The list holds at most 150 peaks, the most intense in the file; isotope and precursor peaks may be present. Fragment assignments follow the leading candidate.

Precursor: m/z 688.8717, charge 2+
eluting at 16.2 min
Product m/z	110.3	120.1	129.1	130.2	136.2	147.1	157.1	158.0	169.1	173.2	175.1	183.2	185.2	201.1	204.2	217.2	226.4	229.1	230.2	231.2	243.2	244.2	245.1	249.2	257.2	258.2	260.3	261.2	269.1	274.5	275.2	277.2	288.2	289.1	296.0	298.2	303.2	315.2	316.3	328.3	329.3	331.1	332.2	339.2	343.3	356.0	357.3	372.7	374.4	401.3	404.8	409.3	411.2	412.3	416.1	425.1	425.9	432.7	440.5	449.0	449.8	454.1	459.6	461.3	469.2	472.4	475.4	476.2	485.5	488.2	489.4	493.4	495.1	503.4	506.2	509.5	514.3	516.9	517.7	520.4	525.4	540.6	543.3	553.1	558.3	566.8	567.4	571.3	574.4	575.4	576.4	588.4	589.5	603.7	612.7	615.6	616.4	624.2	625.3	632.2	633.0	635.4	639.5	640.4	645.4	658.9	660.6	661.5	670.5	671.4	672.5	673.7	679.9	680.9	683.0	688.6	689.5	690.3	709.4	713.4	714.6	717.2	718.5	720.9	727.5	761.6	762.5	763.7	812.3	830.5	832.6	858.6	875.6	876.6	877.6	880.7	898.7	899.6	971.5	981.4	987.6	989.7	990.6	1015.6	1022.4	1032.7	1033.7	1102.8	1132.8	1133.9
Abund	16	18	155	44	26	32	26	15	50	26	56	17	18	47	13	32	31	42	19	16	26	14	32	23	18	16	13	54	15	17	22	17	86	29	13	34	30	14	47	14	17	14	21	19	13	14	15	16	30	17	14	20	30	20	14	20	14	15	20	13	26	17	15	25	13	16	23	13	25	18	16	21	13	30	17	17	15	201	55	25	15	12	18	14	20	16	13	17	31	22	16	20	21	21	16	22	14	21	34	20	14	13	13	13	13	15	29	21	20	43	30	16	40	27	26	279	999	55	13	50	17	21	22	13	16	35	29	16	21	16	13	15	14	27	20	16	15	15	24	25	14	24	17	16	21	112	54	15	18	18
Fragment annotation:
| m/z | ion |
|---|---|
| 120.1 | imm F |
| 129.1 | y1-H2O+ |
| 147.1 | y1+ |
| 217.2 | a2+ |
| 245.1 | b2+ |
| 257.2 | y2-H2O+ |
| 275.2 | y2+ |
| 332.2 | b3+ |
| 461.3 | b4-H2O+ |
| 475.4 | y4+ |
| 588.4 | a5+ |
| 660.6 | y6+ |
| 679.9 | precursor-H2O++ |
| 761.6 | y7+ |
| 971.5 | b9-H2O+ |
Best hit: LMSFHTGQSIKK
Probability correct: 0.99
Alternatives: none
Calculated monoisotopic mass: 1375.7282 Da; Matched intensity: 11%; Bonds covered: 7 of 11; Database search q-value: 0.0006; Protein match: ATP-dependent Clp protease proteolytic subunit (clpP, P57547); Protein positions: 167-178; Observed mass: 1375.729 Da; Stretches of unproven order: L1-M2, F4-H5, G7-Q8, S9-I10

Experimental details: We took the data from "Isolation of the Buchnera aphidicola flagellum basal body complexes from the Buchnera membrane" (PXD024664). Sample from Buchnera aphidicola str. APS (Acyrthosiphon pisum). Sample details: strain: APS (symbiont of Acyrthosiphon pisum); material: Buchnera cells isolated from pea aphids; host: Acyrthosiphon pisum line LSR1, 4th instar. Enzyme: trypsin. The mass spectrometer was Orbitrap Fusion. Fragment tolerance: 0.5 m/z.